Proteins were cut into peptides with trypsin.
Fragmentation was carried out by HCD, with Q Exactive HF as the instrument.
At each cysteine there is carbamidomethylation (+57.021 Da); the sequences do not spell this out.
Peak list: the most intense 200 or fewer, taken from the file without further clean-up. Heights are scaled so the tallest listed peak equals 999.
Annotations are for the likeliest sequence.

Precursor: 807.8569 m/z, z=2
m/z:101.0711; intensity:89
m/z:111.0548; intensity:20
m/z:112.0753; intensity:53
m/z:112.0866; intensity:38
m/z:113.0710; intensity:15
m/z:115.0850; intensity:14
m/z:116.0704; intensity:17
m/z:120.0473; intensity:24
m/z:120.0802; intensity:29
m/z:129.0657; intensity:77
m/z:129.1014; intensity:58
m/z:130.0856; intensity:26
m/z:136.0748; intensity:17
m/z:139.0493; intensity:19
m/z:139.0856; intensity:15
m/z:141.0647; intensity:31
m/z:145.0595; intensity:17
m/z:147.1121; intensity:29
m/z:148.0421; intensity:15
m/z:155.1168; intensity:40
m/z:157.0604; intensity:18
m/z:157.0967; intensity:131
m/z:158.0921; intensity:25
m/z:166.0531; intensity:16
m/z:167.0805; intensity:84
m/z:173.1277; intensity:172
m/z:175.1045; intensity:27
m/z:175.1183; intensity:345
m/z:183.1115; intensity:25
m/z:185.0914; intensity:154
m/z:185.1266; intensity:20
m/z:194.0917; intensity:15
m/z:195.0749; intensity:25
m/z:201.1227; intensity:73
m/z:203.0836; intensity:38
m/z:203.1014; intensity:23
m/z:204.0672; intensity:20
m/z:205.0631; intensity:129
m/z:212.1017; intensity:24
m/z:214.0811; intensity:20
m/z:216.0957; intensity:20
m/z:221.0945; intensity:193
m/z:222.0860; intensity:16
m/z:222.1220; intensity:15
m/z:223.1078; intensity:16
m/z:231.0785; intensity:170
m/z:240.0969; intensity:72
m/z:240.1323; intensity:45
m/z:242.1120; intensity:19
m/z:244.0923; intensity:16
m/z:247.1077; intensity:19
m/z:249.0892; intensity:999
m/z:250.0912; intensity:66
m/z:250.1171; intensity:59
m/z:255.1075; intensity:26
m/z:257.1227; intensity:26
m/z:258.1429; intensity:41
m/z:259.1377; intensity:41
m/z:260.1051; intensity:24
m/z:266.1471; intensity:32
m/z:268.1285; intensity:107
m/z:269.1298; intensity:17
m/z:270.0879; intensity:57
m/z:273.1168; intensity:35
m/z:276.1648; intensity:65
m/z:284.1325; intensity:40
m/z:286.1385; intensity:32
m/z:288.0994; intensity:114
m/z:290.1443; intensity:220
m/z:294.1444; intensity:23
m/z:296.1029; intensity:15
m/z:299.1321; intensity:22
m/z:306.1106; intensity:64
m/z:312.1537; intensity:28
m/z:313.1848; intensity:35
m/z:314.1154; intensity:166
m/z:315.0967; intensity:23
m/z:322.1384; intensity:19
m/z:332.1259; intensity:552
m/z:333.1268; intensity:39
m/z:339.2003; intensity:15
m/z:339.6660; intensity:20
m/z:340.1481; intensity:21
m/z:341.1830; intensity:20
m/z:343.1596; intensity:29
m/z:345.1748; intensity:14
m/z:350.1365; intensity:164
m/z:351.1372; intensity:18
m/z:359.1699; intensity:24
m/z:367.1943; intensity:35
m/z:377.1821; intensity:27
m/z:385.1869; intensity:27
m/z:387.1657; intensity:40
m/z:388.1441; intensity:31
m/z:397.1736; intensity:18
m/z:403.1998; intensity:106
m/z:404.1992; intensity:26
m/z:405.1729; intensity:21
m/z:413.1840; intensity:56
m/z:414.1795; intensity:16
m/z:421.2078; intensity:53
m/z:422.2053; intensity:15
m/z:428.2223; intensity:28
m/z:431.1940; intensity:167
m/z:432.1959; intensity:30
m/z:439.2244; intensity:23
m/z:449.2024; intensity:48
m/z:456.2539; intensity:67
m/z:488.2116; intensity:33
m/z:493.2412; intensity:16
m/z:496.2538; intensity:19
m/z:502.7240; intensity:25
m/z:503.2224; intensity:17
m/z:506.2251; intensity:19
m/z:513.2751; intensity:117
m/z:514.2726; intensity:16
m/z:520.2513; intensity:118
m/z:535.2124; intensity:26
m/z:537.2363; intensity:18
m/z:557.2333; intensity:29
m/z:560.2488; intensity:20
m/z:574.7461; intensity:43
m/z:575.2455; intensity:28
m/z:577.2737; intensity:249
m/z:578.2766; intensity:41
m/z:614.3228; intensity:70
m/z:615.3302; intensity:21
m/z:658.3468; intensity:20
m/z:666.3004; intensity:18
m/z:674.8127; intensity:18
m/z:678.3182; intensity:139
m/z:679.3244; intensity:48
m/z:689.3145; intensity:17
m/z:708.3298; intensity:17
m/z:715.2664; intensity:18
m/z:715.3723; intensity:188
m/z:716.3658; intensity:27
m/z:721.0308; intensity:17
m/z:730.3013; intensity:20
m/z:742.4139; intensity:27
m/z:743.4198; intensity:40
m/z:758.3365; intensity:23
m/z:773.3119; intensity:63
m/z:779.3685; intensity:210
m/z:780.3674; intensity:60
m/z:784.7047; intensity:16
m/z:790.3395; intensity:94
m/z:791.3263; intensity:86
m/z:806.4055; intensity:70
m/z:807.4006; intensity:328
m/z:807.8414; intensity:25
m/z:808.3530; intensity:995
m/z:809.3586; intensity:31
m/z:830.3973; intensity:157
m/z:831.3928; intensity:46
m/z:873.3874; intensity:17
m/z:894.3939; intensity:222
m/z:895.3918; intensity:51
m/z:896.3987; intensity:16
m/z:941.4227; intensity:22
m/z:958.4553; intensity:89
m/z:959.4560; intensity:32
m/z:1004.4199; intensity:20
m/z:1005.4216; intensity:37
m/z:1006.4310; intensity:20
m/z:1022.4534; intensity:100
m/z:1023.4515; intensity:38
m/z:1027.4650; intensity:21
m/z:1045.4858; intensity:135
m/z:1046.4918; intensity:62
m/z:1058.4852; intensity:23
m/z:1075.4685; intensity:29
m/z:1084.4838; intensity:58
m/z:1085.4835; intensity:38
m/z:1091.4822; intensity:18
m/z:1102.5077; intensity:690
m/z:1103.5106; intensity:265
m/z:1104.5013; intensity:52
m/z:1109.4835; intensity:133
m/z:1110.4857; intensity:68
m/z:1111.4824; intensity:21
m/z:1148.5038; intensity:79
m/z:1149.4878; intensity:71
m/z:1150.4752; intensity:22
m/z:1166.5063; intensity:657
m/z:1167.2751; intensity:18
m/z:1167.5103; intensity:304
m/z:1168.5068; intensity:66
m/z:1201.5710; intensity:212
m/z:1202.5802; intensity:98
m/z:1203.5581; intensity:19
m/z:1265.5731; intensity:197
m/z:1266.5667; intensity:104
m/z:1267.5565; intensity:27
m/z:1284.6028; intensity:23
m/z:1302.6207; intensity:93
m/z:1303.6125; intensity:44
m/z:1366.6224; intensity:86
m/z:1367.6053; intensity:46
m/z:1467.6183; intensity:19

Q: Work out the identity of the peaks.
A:
imm(Q) 101.07
imm(R-NH3) 112.09
a1 120.05
internal VG-CO 129.10
internal GS 145.06
internal VG 157.10
y1-NH3 158.09
internal TV-CO 173.13
y1 175.12
internal TV-H2O 183.11
b2-CH4SO 185.09
internal TV 201.12
internal TT 203.10
internal SQ 216.10
a2 221.09
b2-H2O 231.08
internal TVG-H2O 240.13
internal QD 244.09
b2 249.09
b2+i 250.09
internal GSQ-H2O 255.11
internal TVG 258.14
y2-NH3 259.14
internal GSQ 273.12
y2 276.16
b3-CH4SO 286.14
a3 322.14
b3-H2O 332.13
b3-H2O+i 333.13
internal TVGS 345.17
b3 350.14
b3+i 351.14
internal GSQD 388.14
a4 421.21
b4-H2O 431.19
b4-H2O+i 432.20
b4 449.20
y4-CH4SO 456.25
b5-H2O 488.21
y9-H2O²⁺ 502.72
y9-H2O²⁺+i 503.22
b5 506.23
y5-CH4SO 513.28
y4 520.25
y5-NH3 560.25
y11-H2O²⁺ 574.75
y11-H2O²⁺+i 575.25
y5 577.27
y5+i 578.28
y6-CH4SO 614.32
y6-CH4SO+i 615.33
y13-H2O²⁺ 674.81
y6 678.32
y6+i 679.32
y7-CH4SO 715.37
y7 779.37
y7+i 780.37
y8-CH4SO 830.40
b9-CH4SO 873.39
y8 894.39
y8+i 895.39
y8+2i 896.40
y9-CH4SO 958.46
y9-CH4SO+i 959.46
y9-NH3 1005.42
y9-NH3+i 1006.43
y9 1022.45
y9+i 1023.45
y10-CH4SO 1045.49
y10-CH4SO+i 1046.49
y10-H2O 1091.48
y11-CH4SO 1102.51
y11-CH4SO+i 1103.51
y10 1109.48
y10+i 1110.49
y10+2i 1111.48
y11-H2O 1148.50
y11-NH3 1149.49
y11 1166.51
y11+i 1167.51
y11+2i 1168.51
y12-CH4SO 1201.57
y12-CH4SO+i 1202.58
y12 1265.57
y12+i 1266.57
y13-CH4SO 1302.62
y13 1366.62

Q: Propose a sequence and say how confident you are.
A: M(ox)TTVGSQDTTGPM(ox)TR
Estimated probability: 0.99
Also possible: -

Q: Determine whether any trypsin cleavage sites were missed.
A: It has none.

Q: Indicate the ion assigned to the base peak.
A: m/z 249.0892 is assigned as b2, that is, the first 2 residues (MT), charge 1+.